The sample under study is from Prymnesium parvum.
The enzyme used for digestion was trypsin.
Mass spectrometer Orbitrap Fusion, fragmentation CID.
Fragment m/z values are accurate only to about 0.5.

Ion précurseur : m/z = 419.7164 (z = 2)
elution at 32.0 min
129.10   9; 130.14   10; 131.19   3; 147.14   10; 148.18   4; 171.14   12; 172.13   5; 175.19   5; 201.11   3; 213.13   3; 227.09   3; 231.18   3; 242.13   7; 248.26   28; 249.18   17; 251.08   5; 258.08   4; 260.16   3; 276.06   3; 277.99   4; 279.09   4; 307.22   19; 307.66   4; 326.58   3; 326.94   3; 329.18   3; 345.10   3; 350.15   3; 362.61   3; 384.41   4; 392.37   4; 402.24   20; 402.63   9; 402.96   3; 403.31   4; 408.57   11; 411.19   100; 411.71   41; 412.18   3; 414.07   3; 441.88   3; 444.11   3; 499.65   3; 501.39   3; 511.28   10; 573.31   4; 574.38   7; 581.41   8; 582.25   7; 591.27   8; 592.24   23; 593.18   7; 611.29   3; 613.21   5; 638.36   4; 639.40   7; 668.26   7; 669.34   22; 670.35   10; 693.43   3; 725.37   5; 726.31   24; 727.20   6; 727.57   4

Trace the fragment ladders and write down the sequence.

Precursor record: m/z 419.7164 | charge 2+ | neutral mass 837.418 Da.

y series (read from the C-terminus; start 19.018, water plus a proton):
y1 147.14: +128.12 = K/Q
y2 248.26: +101.12 = T
y? 581.41: +333.15 = possibly F + W, or M(+15.99) + W (order not shown)
y? 668.26: +86.85 = S
y? 725.37: +57.11 = G
Last y -> MH+ (whole peptide): 113.06 = L/I

Start at 1.007 (a proton) and follow the b series from the N-terminus:
b2 171.14: +170.13 = possibly A + V, or G + L/I (order not shown)
b3 258.08: +86.94 = S
b4 329.18: +71.10 = A
b6 591.27: +262.09 = possibly D + F, or D + M(+15.99), or M + M, or V + Y (order not shown)
From the final b ion to the whole peptide (MH+ minus water): 229.14 = possibly D + N, or K/Q + T (order not shown)

From these steps alone: LGSA[262.09 Da]T(K/Q). Read L as L or I.

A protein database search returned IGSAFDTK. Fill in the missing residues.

FD weighs 262.095, for the gap of 262.09.
The peptide's calculated mass is 837.423 Da.

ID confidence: secure
Peak annotations: 411.19: precursor-H2O++; 248.26: y2; 171.14: b2; 147.14: y1; 130.14: y1-NH3; 129.10: y1-H2O; 581.41: y5; 591.27: b6; 668.26: y6; 725.37: y7; 258.08: b3; 573.31: b6-H2O; 231.18: y2-NH3; 329.18: b4